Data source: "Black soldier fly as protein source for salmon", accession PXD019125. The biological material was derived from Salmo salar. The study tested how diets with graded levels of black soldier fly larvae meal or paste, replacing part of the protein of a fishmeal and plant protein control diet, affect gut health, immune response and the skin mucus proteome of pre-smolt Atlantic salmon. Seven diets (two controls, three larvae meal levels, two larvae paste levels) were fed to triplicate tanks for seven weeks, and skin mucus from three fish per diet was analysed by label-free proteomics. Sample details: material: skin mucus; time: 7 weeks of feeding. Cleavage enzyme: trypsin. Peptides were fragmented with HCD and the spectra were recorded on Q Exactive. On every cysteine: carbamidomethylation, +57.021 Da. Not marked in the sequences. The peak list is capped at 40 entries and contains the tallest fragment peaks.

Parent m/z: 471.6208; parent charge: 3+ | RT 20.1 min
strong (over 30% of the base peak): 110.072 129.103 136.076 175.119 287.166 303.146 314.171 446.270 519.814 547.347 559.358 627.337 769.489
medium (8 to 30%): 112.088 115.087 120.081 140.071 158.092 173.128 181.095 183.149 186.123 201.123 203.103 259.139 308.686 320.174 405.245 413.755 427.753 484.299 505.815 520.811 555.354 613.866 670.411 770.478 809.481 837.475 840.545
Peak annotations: 112.088 = immonium R-NH3; 136.076 = immonium Y; 158.092 = y1-NH3; 173.128 = int VT-CO; 175.119 = y1; 201.123 = int VT; 259.139 = y2-NH3; 287.166 = b4++; 303.146 = b2-NH3; 314.171 = b5-NH3++; 320.174 = b2; 427.753 = b7++; 446.270 = y4; 484.299 = b8++; 519.814 = b9++; 547.347 = y10++; 559.358 = y5; 627.337 = b5-NH3; 769.489 = y7; 837.475 = b7-NH3; 840.545 = y8
Putative IDs:
  YRPRAPIIAVTR (99%)
Molecular formula: C64H109N21O15; Monoisotopic mass: 1411.8412 Da; Matched intensity: 69%; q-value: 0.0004; Measured neutral mass: 1411.841 Da; Order taken from the database: Y1-R2, P3-R4, P6-I7, V10-T11